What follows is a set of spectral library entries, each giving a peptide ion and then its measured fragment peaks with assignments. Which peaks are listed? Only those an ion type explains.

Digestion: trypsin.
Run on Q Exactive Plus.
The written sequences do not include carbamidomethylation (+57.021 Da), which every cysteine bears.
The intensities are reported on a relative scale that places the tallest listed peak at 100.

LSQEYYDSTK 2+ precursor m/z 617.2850
- 86.097 <100> = Imm-L/I
- 905.387 <54> = y7
- 776.344 <45> = y6
- 508.222 <38> = y8-H2O++
- 613.283 <35> = y5
- 101.071 <34> = Imm-Q
- 173.128 <31> = a2
- 1120.486 <28> = y9
- 450.221 <26> = y4
- 136.076 <26> = Imm-Y
- 216.098 <22> = int(SQ)
- 201.124 <21> = b2
- 129.102 <21> = y1-H2O
- 147.113 <19> = y1
- 335.192 <19> = y3
- 1033.445 <17> = y8
- 1016.423 <14> = y8-NH3
- 887.380 <12> = y7-H2O
- 258.109 <6> = int(QE)
- 311.170 <5> = b3-H2O
- 183.113 <4> = b2-H2O
- 130.086 <4> = y1-NH3
Estimated confidence: 0.99